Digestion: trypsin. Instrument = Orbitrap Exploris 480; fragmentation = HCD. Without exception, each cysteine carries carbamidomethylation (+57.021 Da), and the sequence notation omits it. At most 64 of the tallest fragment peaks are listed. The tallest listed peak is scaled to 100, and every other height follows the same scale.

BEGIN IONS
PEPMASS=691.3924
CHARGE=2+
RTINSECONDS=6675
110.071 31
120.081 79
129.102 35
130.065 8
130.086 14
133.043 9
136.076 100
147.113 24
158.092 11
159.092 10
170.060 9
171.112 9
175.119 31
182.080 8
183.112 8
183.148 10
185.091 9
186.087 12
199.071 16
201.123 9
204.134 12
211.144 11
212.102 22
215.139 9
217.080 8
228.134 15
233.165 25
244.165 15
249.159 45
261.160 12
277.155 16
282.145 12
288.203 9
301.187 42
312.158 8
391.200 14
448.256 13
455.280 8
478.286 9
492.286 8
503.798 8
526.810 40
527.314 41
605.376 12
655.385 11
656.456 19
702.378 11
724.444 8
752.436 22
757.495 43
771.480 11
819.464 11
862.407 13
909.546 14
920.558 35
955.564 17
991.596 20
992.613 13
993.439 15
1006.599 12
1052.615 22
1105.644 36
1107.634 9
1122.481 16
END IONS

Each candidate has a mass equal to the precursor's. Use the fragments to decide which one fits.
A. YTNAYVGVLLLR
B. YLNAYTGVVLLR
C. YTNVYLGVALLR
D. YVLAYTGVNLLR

B, which is YLNAYTGVVLLR.

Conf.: 95%
Peaks accounted for:
175.119  y1
288.203  y2
757.495  y7
920.558  y8
991.596  y9
1105.644  y10
277.155  b2
391.200  b3
158.092  y1-NH3
249.159  a2
136.076  Imm-Y
Probably co-isolated: ESLPPSPLLFPGK (2+, m/z 691.39): y1 147.113, y2 204.134, y3 301.187, y4 448.256, y7 771.480, y9 955.564, y10 1052.615